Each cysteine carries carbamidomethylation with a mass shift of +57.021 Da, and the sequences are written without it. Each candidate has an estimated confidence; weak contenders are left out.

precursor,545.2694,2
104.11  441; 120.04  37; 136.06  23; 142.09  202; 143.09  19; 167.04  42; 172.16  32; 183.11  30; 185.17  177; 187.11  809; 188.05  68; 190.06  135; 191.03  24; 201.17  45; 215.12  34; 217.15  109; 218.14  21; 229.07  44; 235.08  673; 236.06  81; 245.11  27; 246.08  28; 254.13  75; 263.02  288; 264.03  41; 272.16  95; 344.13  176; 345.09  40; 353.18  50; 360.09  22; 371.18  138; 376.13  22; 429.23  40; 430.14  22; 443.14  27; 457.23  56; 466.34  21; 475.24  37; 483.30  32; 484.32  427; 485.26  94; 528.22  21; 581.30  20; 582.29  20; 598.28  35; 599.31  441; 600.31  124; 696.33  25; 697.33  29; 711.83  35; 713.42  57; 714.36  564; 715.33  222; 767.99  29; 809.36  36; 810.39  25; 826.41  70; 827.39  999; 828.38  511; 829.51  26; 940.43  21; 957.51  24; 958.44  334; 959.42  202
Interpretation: MMLDDIVSR[Label:13C(6)15N(4)]
Conf.: near certain
Other possibilities: none
Chemical formula: C38[13C]6H78N8[15N]4O15S2; Explained intensity: 65%; Protein: Far upstream element-binding protein 2 (KHSRP, Q92945); Location: 206-214; Precursor neutral mass: 1088.524 Da
Labelled peaks: y1 = 185.17; y2 = 272.16; y3 = 371.18; y4 = 484.32; y5 = 599.31; y6 = 714.36; y7 = 827.39; y8 = 958.44; b2 = 263.02; b3 = 376.13; y1-H2O = 167.04; y2-H2O = 254.13; y3-H2O = 353.18; y4-H2O = 466.34; y5-H2O = 581.30; y5-NH3 = 582.29; y6-H2O = 696.33; y6-NH3 = 697.33; y7-H2O = 809.36; y8-H2O = 940.43; b2-H2O = 245.11; a2 = 235.08; y4 isotope = 485.26; y5 isotope = 600.31; y6 isotope = 715.33; y7 isotope = 828.38; y8 isotope = 959.42

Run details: Origin (species): Homo sapiens. Acquisition instrument: Orbitrap Fusion. Fragment m/z values are accurate only to about 0.5.